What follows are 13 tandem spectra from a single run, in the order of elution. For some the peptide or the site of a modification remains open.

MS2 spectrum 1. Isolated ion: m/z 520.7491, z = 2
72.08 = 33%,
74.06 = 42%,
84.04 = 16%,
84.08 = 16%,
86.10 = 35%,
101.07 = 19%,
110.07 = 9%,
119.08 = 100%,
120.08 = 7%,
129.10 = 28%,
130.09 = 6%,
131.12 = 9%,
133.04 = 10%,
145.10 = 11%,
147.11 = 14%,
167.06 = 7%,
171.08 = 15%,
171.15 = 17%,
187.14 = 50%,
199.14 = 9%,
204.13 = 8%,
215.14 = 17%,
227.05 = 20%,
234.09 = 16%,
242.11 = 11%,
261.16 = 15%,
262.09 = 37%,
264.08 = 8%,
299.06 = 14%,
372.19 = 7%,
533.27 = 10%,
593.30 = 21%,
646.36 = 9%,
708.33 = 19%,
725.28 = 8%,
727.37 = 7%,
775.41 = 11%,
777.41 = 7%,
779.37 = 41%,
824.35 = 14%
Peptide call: TIVTC[Carbamidomethyl]SDDK isolated at M+2 (confidence 45%)
Neutral mass: 1039.484 Da (M+2 peak)
Interpreted peaks:
72.08,imm. V
74.06,a1+
84.08,imm. K-NH3
86.10,imm. L/I
129.10,y1-H2O+
130.09,y1-NH3+
133.04,imm. C(cam)
147.11,y1+
187.14,a2+
215.14,b2+
725.28,y6+
824.35,y7+

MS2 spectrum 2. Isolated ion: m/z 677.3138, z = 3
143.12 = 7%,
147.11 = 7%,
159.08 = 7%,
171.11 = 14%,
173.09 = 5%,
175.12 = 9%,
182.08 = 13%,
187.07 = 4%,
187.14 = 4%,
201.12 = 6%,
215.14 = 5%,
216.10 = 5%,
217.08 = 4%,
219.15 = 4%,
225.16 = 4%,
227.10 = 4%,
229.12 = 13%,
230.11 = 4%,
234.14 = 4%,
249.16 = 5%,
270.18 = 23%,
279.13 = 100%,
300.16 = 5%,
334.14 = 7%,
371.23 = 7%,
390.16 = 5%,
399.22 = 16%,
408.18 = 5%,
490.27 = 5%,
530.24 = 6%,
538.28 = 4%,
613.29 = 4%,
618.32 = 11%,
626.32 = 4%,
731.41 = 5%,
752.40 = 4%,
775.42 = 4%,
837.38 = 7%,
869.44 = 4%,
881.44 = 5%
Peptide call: DANGGAHSDSVDATIQSAANK isolated at M+1 (confidence 85%)
Calculated monoisotopic mass: 2027.9144 Da
Neutral mass: 2028.920 Da (M+1 peak)
Interpreted peaks:
147.11,y1+
159.08,a2+
187.07,b2+
490.27,y5+
618.32,y6+
731.41,y7+

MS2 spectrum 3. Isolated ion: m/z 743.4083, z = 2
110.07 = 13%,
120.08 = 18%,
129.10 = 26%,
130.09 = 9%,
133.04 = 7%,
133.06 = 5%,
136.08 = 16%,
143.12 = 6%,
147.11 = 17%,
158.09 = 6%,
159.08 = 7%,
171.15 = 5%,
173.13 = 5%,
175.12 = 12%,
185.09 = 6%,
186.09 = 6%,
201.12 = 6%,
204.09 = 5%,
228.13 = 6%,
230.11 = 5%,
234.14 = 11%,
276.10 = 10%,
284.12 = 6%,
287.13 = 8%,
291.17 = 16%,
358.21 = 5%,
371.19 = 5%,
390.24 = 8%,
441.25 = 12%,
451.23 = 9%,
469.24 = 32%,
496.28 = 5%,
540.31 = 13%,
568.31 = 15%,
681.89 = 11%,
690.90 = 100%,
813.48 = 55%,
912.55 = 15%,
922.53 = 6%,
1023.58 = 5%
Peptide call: TGAGVM[Carbamidomethyl]VPVVQVGSK (confidence 65%); else [Carbamidomethyl]-TGAGVMVPVVQVGSK (confidence 5%)
Localization is not certain.
Neutral mass: 1484.802 Da
Interpreted peaks (best match):
129.10,y1-H2O+
130.09,y1-NH3+
147.11,y1+
159.08,b2+
186.09,internal GAG
228.13,internal AGV
230.11,b3+
234.14,y2+
287.13,b4+
291.17,y3+
390.24,y4+
813.48,y8+
912.55,y9+

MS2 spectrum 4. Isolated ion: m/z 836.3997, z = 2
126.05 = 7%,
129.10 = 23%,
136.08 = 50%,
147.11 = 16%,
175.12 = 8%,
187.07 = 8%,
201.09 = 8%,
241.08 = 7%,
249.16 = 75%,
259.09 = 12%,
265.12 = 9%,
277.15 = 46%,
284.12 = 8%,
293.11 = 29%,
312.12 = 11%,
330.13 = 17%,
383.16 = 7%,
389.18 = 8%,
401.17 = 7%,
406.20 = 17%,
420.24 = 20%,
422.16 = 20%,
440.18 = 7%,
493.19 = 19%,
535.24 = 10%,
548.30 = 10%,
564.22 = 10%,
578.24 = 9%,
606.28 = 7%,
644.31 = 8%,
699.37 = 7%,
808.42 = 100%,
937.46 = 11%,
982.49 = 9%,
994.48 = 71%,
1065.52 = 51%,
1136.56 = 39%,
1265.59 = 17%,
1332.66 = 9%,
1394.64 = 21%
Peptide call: IYEEAAGEPYQSSVK isolated at M+1 (confidence 99%)
Calculated monoisotopic mass: 1669.7835 Da
Neutral mass: 1670.785 Da (M+1 peak)
Interpreted peaks:
129.10,y1-H2O+
136.08,imm. Y
147.11,y1+
187.07,internal GE
201.09,internal EA
241.08,internal EE-H2O
249.16,a2+
259.09,internal EE
265.12,internal YE-CO
277.15,b2+
284.12,internal GEP
293.11,internal YE
312.12,internal EEA-H2O
330.13,internal EEA
389.18,internal PYQ
401.17,internal EEAA
406.20,b3+
420.24,y4+
422.16,internal YEE
493.19,internal YEEA
535.24,b4+
548.30,y5+
606.28,b5+
808.42,y7+
937.46,y8+
994.48,y9+
1065.52,y10+
1136.56,y11+
1265.59,y12+
1394.64,y13+

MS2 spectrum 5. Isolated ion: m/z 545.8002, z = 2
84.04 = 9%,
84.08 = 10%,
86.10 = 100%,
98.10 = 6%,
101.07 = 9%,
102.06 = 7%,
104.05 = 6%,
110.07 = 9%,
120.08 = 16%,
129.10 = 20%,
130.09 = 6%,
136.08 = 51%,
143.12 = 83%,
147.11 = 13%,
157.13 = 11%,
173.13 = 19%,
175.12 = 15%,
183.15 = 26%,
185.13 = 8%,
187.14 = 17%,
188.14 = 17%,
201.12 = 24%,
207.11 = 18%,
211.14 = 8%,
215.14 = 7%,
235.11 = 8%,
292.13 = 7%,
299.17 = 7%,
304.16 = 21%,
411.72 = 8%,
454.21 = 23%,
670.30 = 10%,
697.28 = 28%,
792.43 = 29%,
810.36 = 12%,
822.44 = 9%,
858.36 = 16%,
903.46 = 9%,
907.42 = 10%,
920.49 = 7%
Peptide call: [Carbamidomethyl]-IQGGLSMVTK (confidence 40%)
Neutral mass: 1089.586 Da
Interpreted peaks:
84.04,imm. Q-NH3
84.08,imm. K-NH3
86.10,imm. L/I
101.07,imm. Q
104.05,imm. M
129.10,y1-H2O+
130.09,y1-NH3+
143.12,a1+
147.11,y1+
299.17,b2+
792.43,y8+
903.46,y9-NH3+
920.49,y9+

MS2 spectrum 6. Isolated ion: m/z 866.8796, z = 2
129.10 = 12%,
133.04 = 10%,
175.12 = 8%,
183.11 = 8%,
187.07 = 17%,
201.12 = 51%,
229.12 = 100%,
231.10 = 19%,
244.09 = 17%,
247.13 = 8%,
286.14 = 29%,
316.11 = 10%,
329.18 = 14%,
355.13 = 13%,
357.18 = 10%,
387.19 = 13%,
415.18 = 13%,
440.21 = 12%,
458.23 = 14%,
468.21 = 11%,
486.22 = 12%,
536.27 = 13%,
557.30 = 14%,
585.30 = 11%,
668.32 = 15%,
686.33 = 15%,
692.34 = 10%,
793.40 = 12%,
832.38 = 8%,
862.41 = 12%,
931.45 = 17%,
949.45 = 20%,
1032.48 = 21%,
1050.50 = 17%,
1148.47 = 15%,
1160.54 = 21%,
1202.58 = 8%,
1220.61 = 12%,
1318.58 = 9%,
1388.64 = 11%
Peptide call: VEGEGLTSS[Phospho]TKDTTEV (confidence 80%); else VEGEGLTS[Phospho]STKDTTEV (confidence 10%)
Localization is not certain.
Neutral mass: 1731.745 Da
Interpreted peaks (best match):
187.07,internal EG
201.12,a2+
229.12,b2+
231.10,internal TE
244.09,internal GEG
247.13,y2+
286.14,b3+
316.11,internal EGE
357.18,internal GEGL
387.19,a4+
415.18,b4+
536.27,b11-H3PO4++
585.30,b6+
668.32,b7-H2O+
686.33,b7+
692.34,y6+
793.40,y7+
862.41,y8-H3PO4+
949.45,y9-H3PO4+
1050.50,y10-H3PO4+
1148.47,y10+
1220.61,y12-H3PO4+
1318.58,y12+
1388.64,b14-H3PO4+

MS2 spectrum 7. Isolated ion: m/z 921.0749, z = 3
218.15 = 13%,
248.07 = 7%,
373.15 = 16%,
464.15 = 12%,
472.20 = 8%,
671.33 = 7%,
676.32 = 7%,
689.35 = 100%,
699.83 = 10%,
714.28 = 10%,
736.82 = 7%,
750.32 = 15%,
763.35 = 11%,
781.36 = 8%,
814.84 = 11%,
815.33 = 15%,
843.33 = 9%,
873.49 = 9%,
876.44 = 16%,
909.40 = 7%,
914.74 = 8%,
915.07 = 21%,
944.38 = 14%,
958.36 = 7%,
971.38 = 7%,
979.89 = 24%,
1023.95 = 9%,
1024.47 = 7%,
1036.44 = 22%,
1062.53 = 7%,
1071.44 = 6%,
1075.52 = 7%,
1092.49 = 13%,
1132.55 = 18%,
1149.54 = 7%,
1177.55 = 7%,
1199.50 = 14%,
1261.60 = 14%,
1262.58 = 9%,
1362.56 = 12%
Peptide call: C[Carbamidomethyl]STDLHEDLQYHEGSDAIPGSTEAK isolated at M+1 (confidence 99%)
Calculated monoisotopic mass: 2759.1981 Da
Neutral mass: 2760.203 Da (M+1 peak)
Interpreted peaks:
218.15,y2+
248.07,b2+
464.15,b4+
472.20,internal PGSTE
671.33,y7-H2O+
689.35,y7+
699.83,y14++
714.28,b6+
750.32,b12++
781.36,y15++
814.84,b13++
815.33,a7+
843.33,b7+
914.74,precursor-H2O+++
915.07,precursor-NH3+++
944.38,b16++
958.36,b8+
971.38,b17-NH3++
979.89,b17++
1023.95,y19++
1036.44,b18++
1071.44,b9+
1075.52,y11+
1092.49,y20++
1132.55,y12+
1199.50,b10+
1261.60,y13+
1362.56,b11+

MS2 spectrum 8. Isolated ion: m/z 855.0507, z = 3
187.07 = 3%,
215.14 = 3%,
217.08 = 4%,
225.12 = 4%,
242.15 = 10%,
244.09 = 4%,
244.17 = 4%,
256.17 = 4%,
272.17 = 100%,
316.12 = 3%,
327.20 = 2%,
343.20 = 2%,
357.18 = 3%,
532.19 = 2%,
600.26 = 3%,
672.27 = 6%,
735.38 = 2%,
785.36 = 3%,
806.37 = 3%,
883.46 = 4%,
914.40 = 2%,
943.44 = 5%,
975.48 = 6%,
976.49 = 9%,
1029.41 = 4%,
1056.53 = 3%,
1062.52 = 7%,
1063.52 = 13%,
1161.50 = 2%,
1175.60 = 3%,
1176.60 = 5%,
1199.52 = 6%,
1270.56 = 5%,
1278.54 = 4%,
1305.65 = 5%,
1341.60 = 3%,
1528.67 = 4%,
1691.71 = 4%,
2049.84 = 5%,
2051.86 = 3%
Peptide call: LQDNEYNEEELEIHNAYADPR isolated at M+1 (confidence 85%)
Calculated monoisotopic mass: 2561.1306 Da
Neutral mass: 2562.130 Da (M+1 peak)
Interpreted peaks:
187.07,internal AD
225.12,b2-NH3+
242.15,b2+
244.09,internal QD
272.17,y2+
357.18,b3+
600.26,b5+
806.37,y7+
943.44,y8+
1056.53,y9+

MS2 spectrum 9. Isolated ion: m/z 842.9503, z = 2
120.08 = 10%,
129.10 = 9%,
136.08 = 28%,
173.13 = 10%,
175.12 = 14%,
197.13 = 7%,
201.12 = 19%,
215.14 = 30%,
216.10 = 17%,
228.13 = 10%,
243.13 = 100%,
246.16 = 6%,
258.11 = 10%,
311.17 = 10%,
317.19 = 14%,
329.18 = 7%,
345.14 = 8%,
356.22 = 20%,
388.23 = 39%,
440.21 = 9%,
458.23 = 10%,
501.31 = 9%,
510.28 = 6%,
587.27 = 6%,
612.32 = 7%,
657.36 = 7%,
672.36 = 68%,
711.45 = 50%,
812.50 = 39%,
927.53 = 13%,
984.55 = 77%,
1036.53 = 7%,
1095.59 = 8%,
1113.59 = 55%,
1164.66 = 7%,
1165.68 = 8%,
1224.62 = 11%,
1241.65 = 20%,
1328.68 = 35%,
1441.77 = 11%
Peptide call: IELSQEGDTPLIAAAR isolated at M+1 (confidence 99%)
Calculated monoisotopic mass: 1682.8839 Da
Neutral mass: 1683.886 Da (M+1 peak)
Interpreted peaks:
173.13,internal LS-CO
175.12,y1+
201.12,internal LS
215.14,a2+
216.10,internal SQ
243.13,b2+
246.16,y2+
258.11,internal QE
311.17,internal LSQ-H2O
317.19,y3+
329.18,internal LSQ
345.14,internal SQE
356.22,b3+
388.23,y4+
458.23,internal ELSQ
501.31,y5+
612.32,y12-H2O++
711.45,y7+
812.50,y8+
927.53,y9+
984.55,y10+
1095.59,y11-H2O+
1113.59,y11+
1224.62,y12-NH3+
1241.65,y12+
1328.68,y13+
1441.77,y14+

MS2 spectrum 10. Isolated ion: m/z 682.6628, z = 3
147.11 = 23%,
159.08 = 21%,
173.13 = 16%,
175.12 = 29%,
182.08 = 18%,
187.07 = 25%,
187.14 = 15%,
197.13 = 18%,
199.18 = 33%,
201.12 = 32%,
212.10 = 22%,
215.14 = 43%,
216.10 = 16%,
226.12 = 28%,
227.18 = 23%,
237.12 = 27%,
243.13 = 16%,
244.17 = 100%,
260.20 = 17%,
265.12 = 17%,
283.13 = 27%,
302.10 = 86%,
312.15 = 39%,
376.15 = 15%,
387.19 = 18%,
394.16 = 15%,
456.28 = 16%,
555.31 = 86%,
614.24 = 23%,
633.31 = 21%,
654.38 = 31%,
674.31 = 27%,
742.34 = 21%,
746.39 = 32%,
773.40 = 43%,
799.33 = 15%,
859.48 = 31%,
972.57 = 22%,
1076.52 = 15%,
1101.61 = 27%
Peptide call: DADIPQTGDDYSIVPVDPK isolated at M+1 (confidence 90%)
Calculated monoisotopic mass: 2043.9637 Da
Neutral mass: 2044.967 Da (M+1 peak)
Interpreted peaks:
147.11,y1+
159.08,a2+
187.07,b2+
244.17,y2+
302.10,b3+
312.15,internal PVD
555.31,y5+
614.24,internal PQTGDD
654.38,y6+

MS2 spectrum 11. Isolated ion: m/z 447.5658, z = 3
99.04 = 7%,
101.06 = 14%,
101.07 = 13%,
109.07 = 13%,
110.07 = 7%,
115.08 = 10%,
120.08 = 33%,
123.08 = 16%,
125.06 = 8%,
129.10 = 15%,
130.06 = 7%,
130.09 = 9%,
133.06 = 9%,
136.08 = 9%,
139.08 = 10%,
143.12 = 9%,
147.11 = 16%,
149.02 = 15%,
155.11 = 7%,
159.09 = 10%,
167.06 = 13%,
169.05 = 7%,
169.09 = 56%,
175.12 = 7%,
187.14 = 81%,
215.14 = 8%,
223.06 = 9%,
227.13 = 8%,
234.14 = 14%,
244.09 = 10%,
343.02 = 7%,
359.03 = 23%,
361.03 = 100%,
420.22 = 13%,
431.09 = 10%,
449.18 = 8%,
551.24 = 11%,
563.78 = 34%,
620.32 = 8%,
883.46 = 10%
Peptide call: TIDQALSAVWSK, carrying a sodium ion in place of a proton (+21.982 Da) at an undetermined site (confidence 90%)
Neutral mass: 1339.676 Da
Interpreted peaks:
101.07,imm. Q
129.10,y1-H2O+
130.09,y1-NH3+
147.11,y1+
159.09,imm. W
187.14,a2+
215.14,b2+
234.14,y2+
420.22,y3+
551.24,b5+
563.78,y10++
620.32,y11++

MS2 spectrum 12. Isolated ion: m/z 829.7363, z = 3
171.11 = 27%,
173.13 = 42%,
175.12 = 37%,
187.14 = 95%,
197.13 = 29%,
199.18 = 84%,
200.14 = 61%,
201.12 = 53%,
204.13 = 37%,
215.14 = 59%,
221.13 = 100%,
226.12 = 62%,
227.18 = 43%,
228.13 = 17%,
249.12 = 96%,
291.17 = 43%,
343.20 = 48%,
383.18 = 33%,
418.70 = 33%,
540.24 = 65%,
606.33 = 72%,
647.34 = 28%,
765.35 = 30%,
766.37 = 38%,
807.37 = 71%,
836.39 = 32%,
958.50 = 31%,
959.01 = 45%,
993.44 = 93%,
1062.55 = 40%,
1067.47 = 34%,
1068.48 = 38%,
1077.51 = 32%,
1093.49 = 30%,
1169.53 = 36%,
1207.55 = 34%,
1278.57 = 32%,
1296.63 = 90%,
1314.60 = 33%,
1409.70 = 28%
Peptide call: no peptide assigned
Neutral mass: 2486.187 Da

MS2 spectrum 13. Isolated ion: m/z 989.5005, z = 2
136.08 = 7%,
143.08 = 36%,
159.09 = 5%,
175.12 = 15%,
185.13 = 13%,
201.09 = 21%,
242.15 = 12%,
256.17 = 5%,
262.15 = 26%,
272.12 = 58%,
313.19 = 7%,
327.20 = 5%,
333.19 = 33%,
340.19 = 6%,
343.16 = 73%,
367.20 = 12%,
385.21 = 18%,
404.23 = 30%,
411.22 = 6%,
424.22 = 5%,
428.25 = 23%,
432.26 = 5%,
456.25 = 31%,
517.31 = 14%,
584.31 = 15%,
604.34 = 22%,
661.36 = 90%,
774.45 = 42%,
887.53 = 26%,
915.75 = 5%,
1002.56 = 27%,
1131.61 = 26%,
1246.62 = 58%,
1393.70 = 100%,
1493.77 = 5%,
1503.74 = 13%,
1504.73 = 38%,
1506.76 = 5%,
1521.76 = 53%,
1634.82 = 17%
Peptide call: AAEALQFDEDLLGSLAASR isolated at M+1 (confidence 99%)
Calculated monoisotopic mass: 1975.9851 Da
Neutral mass: 1976.986 Da (M+1 peak)
Interpreted peaks:
143.08,b2+
175.12,y1+
185.13,internal AL
201.09,internal AE
242.15,internal LQ
256.17,internal LAA
262.15,y2+
272.12,b3+
313.19,internal ALQ
333.19,y3+
343.16,b4+
385.21,internal AEAL
404.23,y4+
428.25,a5+
456.25,b5+
517.31,y5+
584.31,b6+
604.34,y6+
661.36,y7+
774.45,y8+
887.53,y9+
1002.56,y10+
1131.61,y11+
1246.62,y12+
1393.70,y13+
1503.74,y14-H2O+
1504.73,y14-NH3+
1521.76,y14+
1634.82,y15+

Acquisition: Derived from Giardia lamblia ATCC 50803. The sample: material: trophozoite cells; medium: TYI-S-33; strain: WB-C6; genotype: parental, metronidazole sensitive. The proteins underwent trypsin digestion. The measurements used Q Exactive Plus as the mass spectrometer and HCD for fragmentation.